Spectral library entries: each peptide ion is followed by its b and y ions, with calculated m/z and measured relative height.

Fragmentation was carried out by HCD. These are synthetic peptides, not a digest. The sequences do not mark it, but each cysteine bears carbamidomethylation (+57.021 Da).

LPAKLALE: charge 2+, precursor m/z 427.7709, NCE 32
148.060	41 (y1)
211.144	5 (b2)
261.145	13 (y2)
282.181	2 (b3)
297.702	15 (b6++)
332.182	1 (y3)
371.229	100 (y7++)
410.276	22 (b4)
445.266	3 (y4)
523.360	3 (b5)
573.361	15 (y5)
594.397	41 (b6)
644.398	34 (y6)
707.481	2 (b7)
741.451	26 (y7)

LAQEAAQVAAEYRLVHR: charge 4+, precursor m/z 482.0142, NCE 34
175.119	21 (y1)
185.128	5 (b2)
312.178	3 (y2)
313.187	6 (b3)
411.246	2 (y3)
422.251	23 (y6++)
442.230	11 (b4)
486.772	11 (y7++)
513.267	14 (b5)
522.291	41 (y8++)
524.330	4 (y4)
557.809	100 (y9++)
584.304	10 (b6)
607.344	63 (y10++)
671.373	16 (y11++)
706.891	5 (y12++)
712.362	6 (b7)
742.410	4 (y13++)
806.931	6 (y14++)
807.436	3 (b15++)

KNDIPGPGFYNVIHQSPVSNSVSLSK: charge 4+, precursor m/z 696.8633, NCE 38
147.113	35 (y1)
234.145	76 (y2)
243.145	15 (b2)
347.229	28 (y3)
358.172	34 (b3)
361.695	3 (b7++)
390.206	8 (b8++)
411.222	6 (y8++)
434.261	86 (y4)
471.256	74 (b4)
509.282	5 (y10++)
533.329	30 (y5)
568.309	7 (b5)
620.361	31 (y6)
625.330	100 (b6)
685.357	13 (y13++)
734.404	23 (y7)
776.899	3 (b14++)
779.405	51 (b8)
821.436	63 (y8)
840.928	7 (b15++)
848.455	6 (y16++)
884.444	9 (b16++)
920.505	9 (y9)
926.473	22 (b9)
1017.557	28 (y10)
1089.536	5 (b10)
1104.589	22 (y11)
1232.648	8 (y12)
1302.648	5 (b12)
1369.707	8 (y13)
1415.732	5 (b13)

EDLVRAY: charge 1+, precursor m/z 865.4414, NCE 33
245.077	18 (b2)
358.161	26 (b3)
409.219	6 (y3)
457.229	5 (b4)
508.288	3 (y4)
613.330	25 (b5)
621.372	100 (y5)
684.367	8 (b6)
736.399	16 (y6)

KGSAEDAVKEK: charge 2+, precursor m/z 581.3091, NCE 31
147.113	25 (y1)
186.124	4 (b2)
276.155	28 (y2)
345.195	1 (y6++)
404.250	59 (y3)
409.716	9 (y7++)
445.235	40 (y8++)
488.751	46 (y9++)
503.319	23 (y4)
508.256	22 (b10++)
517.262	100 (y10++)
574.356	45 (y5)
689.383	71 (y6)
818.425	98 (y7)
889.463	76 (y8)
976.495	16 (y9)
1015.505	4 (b10)
1033.516	22 (y10)

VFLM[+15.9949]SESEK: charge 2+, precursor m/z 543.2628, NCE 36
147.113	18 (y1)
247.144	86 (b2)
276.155	12 (y2)
360.228	9 (b3)
363.187	55 (y3)
363.652	3 (y6++)
420.194	16 (y7++)
492.230	18 (y4)
493.729	4 (y8++)
579.262	100 (y5)
726.297	97 (y6)
839.382	97 (y7)
986.450	29 (y8)

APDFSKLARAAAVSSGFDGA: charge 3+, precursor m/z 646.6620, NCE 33
147.076	100 (y2)
169.097	16 (b2)
262.103	30 (y3)
284.124	26 (b3)
409.172	4 (y4)
431.193	12 (b4)
466.193	2 (y5)
493.775	4 (b9++)
518.225	8 (b5)
529.293	9 (b10++)
564.812	28 (b11++)
600.330	68 (b12++)
649.864	62 (b13++)
693.380	31 (b14++)
736.896	16 (b15++)
754.397	3 (y16++)
759.404	6 (b7)
765.407	94 (b16++)
830.441	6 (b8)
838.941	18 (b17++)
896.455	37 (b18++)
924.966	8 (b19++)
986.542	3 (b9)
1057.579	4 (b10)
1128.616	8 (b11)
1199.653	10 (b12)
1298.722	7 (b13)
1529.807	4 (b16)

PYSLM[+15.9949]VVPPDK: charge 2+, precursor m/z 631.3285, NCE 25
147.113	4 (y1)
261.123	19 (b2)
348.155	11 (b3)
359.193	9 (y3)
456.245	100 (y4)
461.239	4 (b4)
555.314	8 (y5)
582.802	3 (y10++)
608.275	7 (b5)
654.382	5 (y6)
707.343	16 (b6)
801.417	9 (y7)
806.412	41 (b7)
903.464	3 (b8)
914.502	6 (y8)
1001.534	34 (y9)
1115.544	1 (b10)
1164.597	11 (y10)